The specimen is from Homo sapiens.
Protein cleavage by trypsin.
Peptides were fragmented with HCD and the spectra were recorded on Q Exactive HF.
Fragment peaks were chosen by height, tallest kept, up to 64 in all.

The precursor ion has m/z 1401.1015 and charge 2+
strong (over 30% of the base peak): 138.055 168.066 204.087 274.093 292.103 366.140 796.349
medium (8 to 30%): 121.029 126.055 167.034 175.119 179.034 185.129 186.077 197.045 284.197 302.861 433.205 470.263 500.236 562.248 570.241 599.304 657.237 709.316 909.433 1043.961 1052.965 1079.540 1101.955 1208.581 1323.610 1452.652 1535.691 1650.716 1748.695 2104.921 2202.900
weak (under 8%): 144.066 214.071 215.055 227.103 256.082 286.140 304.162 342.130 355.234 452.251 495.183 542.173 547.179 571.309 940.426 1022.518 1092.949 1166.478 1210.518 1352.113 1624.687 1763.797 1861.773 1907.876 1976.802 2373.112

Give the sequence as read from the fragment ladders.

For precursor m/z 1401.1015 and charge 2+: neutral mass 2800.188 Da.

Take water plus a proton (19.018) as the start and read the y series from the C-terminus:
y1 175.119: +156.101 = R
y2 304.162: +129.043 = E
y3 433.205: +129.043 = E
y4 562.248: +129.043 = E
y5 709.316: +147.068 = F
y6 796.349: +87.033 = S
y7 909.433: +113.084 = L/I
y8 1022.518: +113.085 = L/I
y9 1079.540: +57.022 = G
y10 1208.581: +129.041 = E
y11 1323.610: +115.029 = D
y12 1452.652: +129.042 = E
y 1748.695: +296.043 = residues not identified by this step
y 1861.773: +113.078 = L/I
y 1976.802: +115.029 = D
y 2202.900: +226.098 = a gap consistent with E + P
From the end of the y ladder to the whole peptide (MH+): 598.30 = residues not identified by this step

b-ion series, N-terminus onward, starting at 1.007 (a proton):
b2 185.129: +184.122 = a gap consistent with A + L/I
b3 284.197: +99.068 = V
b4 355.234: +71.037 = A
b5 470.263: +115.029 = D
b6 599.304: +129.041 = E
b 940.426: +341.122 = residues not identified by this step

Combined: [184.122]VADE[226.098]DL[296.043]EDEGLLSFEEER. These steps give only the mass of each gap. Mass does not tell L from I, so L stands for either.

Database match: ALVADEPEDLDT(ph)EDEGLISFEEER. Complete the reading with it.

184.122 = AL (calculated 184.121)
226.098 = PE (calculated 226.095)
296.043 = DT(ph) (calculated 296.041)
Whole peptide: calculated 2800.185 Da, measured 2800.188.

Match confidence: almost certain
Peak identities: 175.12: y1; 185.13: b2; 227.10: int(EP); 284.20: b3; 286.14: int(VAD); 304.16: y2; 342.13: int(DEP); 355.23: b4; 433.21: y3; 452.25: b5-H2O; 470.26: b5; 562.25: y4; 570.24: int(PEDLD); 571.31: a6; 599.30: b6; 709.32: y5; 796.35: y6; 909.43: y7; 940.43: b9; 1022.52: y8; 1052.97: y18-H3PO4 2+; 1079.54: y9; 1092.95: y18-H2O 2+; 1101.96: y18 2+; 1166.48: y19 2+; 1208.58: y10; 1210.52: y21-H3PO4 2+; 1323.61: y11; 1352.11: precursor-H3PO4 2+; 1452.65: y12; 1535.69: y13-H3PO4; 1624.69: b15-H3PO4; 1650.72: y14-H3PO4; 1748.70: y14; 1763.80: y15-H3PO4; 1861.77: y15; 1907.88: b18-H3PO4; 1976.80: y16; 2104.92: y18-H3PO4; 2202.90: y18